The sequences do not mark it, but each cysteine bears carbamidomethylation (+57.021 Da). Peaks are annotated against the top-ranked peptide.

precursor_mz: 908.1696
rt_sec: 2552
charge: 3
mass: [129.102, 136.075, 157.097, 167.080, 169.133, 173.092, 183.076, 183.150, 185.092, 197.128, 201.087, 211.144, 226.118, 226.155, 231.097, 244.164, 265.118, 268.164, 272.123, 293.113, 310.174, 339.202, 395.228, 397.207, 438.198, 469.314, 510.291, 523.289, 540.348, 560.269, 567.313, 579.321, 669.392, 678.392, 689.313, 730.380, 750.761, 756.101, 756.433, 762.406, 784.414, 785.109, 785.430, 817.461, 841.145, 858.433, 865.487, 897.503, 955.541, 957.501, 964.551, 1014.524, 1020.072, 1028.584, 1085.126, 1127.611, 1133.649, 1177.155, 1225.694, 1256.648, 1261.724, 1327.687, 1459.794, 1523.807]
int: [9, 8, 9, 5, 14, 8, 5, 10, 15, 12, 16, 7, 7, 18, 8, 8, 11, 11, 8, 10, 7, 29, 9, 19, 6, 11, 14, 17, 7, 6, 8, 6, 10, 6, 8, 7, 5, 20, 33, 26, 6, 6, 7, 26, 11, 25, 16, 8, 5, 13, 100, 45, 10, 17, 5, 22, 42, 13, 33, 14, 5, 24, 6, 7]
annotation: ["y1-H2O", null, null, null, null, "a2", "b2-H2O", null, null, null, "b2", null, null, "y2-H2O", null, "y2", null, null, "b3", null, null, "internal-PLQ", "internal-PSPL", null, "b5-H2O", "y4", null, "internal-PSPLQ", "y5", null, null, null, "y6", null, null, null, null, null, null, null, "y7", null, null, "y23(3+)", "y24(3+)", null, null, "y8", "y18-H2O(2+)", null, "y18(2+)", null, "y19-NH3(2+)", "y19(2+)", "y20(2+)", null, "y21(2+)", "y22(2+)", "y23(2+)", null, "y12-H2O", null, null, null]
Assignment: EAAPSPLQPALRPNPTAILDEAPKPK via the M+1 peak (confidence 90%)
Molecular formula: C122H201N33O37
Bond coverage: 13 of 25
Protein match: Splicing factor YJU2 (YJU2, Q9BW85)
Species: Homo sapiens
Measured neutral mass: 2721.487 Da (M+1 peak)
Stretches of unproven order: E1-A2, P9-I18, P23-K24, P25-K26

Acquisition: Sample from Homo sapiens. Method used for fragmentation: HCD.